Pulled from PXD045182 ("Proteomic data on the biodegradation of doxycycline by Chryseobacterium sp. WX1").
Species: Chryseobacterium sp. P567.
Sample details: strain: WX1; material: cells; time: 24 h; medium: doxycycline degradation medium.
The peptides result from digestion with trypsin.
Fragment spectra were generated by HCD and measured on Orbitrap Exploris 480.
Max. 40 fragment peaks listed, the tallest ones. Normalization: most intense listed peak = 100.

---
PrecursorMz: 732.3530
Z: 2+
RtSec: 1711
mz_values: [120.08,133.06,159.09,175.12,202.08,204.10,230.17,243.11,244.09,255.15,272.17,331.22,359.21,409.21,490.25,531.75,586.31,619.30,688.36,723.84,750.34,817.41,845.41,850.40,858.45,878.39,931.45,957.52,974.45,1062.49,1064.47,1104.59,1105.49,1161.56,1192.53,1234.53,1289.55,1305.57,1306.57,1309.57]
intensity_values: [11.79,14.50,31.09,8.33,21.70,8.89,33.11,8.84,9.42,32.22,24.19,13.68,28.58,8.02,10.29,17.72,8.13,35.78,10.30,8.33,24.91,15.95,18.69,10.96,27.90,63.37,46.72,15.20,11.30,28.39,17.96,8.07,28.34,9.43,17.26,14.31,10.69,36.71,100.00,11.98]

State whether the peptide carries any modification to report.
Yes, specifically a TMT 6/10/11-plex tag on the N-terminus.

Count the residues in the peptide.
9 amino acid residues.

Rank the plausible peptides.
[+229.1629]-EMEMQWQPR (99%)

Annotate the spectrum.
immonium W: 159.09
y1: 175.12
whole tag: 230.17
y2-NH3: 255.15
y2: 272.17
a1: 331.22
b1: 359.21
b2: 490.25
y4: 586.31
b3: 619.30
precursor-NH3 2+: 723.84
b4: 750.34
y6: 845.41
a5: 850.40
b5: 878.39
y7: 974.45
b6: 1064.47
y8: 1105.49
b7: 1192.53

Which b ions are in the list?
b1, b2, b3, b4, b5, b6 and b7.

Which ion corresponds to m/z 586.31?
That's y4 at m/z 586.31, in other words the last 4 residues (WQPR), charge 1+.